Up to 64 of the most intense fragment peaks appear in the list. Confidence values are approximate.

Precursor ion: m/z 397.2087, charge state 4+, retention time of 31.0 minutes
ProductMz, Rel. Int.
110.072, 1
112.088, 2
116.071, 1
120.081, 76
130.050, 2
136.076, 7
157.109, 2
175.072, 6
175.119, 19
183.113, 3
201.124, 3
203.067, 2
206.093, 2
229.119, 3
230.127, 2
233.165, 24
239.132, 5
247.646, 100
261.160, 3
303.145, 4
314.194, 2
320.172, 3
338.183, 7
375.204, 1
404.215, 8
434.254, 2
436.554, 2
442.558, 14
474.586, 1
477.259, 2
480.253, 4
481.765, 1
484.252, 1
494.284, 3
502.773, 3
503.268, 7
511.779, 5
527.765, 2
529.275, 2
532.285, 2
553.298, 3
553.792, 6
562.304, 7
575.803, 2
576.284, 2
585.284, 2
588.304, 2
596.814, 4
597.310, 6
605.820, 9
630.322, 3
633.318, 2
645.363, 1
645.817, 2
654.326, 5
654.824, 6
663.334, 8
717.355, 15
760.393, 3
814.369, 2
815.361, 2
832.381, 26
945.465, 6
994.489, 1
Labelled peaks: y1 at 175.119 | y3 at 494.284 | y3++ at 247.646 | y8++ at 511.779 | y9++ at 562.304 | y9+++ at 375.204 | y10++ at 605.820 | y10+++ at 404.215 | y11++ at 663.334 | y11+++ at 442.558 | y12+++ at 480.253 | b2 at 261.160 | y1-H2O at 157.109 | y2-NH3 at 314.194 | y3-NH3 at 477.259 | y3-NH3++ at 239.132 | y8-H2O++ at 502.773 | y8-NH3++ at 503.268 | y9-H2O++ at 553.298 | y9-NH3++ at 553.792 | y10-H2O++ at 596.814 | y10-NH3++ at 597.310 | y11-H2O++ at 654.326 | y11-NH3++ at 654.824 | a2 at 233.165 | prec+++ at 529.275 | internal DS-CO at 175.072 | internal LD-CO at 201.124 | internal DS at 203.067 | internal LD at 229.119 | internal YR at 320.172 | imm(R-NH3) at 112.088 | imm(F) at 120.081 | imm(Y) at 136.076
Potential peptides:
* FLDSTGSRLDYRR, very high
Modifications: none
Elemental formula: C68H108N22O22
Mass error: +3.0 ppm
Share of listed intensity explained: 77%
Organism: Homo sapiens
Measured neutral mass: 1584.806 Da
Residues the ladder does not order: G6-D10, Y11-R12

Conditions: Organism of origin: Homo sapiens. Protein digestion was performed with trypsin. Precursors were fragmented using HCD.